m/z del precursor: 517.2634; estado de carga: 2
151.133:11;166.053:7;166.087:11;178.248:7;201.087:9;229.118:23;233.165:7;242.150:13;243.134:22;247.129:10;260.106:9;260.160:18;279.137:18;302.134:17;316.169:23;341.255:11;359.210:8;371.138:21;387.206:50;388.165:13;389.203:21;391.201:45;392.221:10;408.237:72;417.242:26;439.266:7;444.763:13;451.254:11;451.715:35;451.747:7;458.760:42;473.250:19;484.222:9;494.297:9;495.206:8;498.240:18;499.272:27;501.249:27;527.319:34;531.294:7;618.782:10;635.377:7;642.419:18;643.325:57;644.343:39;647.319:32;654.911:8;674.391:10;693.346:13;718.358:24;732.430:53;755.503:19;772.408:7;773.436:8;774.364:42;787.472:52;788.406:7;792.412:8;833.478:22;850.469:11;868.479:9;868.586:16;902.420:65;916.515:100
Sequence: AMLAQQMQL
Confidence in the match: very high, 99%
Lower-ranked matches: none
PTMs: none
Monoisotopic mass: 1032.5096 Da
Error: +2.5 ppm
Backbone bonds with an ion: 5 of 8
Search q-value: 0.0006
Protein's organism: Homo sapiens
Precursor neutral mass: 1032.512 Da
Order taken from the database: A1-L3
Peaks accounted for: 242.150 -> y2-18 | 243.134 -> y2-17 | 260.160 -> y2 | 316.169 -> b3 | 359.210 -> a4 | 387.206 -> b4 | 388.165 -> internal QQM | 391.201 -> y3 | 498.240 -> b5-17 | 501.249 -> y4-18 | 643.325 -> b6 | 647.319 -> y5 | 718.358 -> y6 | 774.364 -> b7 | 902.420 -> b8
Probable co-eluting peptide: KLVGEFLEV, 2+, precursor 517.30. Ions: 247.129 -> y2 | 341.255 -> b3 | 527.319 -> b5 | 674.391 -> b6 | 693.346 -> y6 | 787.472 -> b7 | 792.412 -> y7 | 916.515 -> b8

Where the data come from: Species sampled: Homo sapiens. Sample details: material: CD34-enriched hematopoietic progenitor cells from mobilized blood; clinical group: benign (no hematological malignancy); extract: HLA class I peptides (W6/32 immunoaffinity); method: nano-LC-MS/MS, Orbitrap Fusion Lumos, CID, positive. Proteolytic digestion was not part of the sample preparation. Fragmentation | CID.